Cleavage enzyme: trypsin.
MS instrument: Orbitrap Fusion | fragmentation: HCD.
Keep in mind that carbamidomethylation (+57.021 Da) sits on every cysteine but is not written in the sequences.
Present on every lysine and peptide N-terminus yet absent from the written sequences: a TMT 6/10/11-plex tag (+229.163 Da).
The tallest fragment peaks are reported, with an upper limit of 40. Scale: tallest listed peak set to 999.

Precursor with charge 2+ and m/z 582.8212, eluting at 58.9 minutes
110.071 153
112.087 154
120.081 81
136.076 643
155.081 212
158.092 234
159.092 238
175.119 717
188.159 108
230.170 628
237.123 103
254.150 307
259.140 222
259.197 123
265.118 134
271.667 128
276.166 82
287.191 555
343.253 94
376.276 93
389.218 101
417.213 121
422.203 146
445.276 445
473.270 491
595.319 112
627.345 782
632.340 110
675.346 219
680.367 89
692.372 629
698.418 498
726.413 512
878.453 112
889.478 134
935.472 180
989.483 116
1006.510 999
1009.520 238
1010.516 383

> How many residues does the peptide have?
8 amino acid residues.

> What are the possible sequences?
GWPGVYTR
Probability: 99%

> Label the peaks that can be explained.
ion	m/z
immonium R-NH3	112.087
immonium Y	136.076
int PG	155.081
y(1)-NH3	158.092
immonium W	159.092
y(1)	175.119
intact tag	230.170
int YT-CO	237.123
int PGV	254.150
y(2)-NH3	259.140
a(1)	259.197
int YT	265.118
y(2)	276.166
b(1)	287.191
int PGVY	417.213
y(3)-NH3	422.203
a(2)	445.276
b(2)	473.270
y(5)	595.319
b(4)	627.345
y(6)-NH3	675.346
y(6)	692.372
a(5)	698.418
b(5)	726.413
y(7)	878.453
b(6)	889.478

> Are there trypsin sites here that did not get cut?
No missed sites.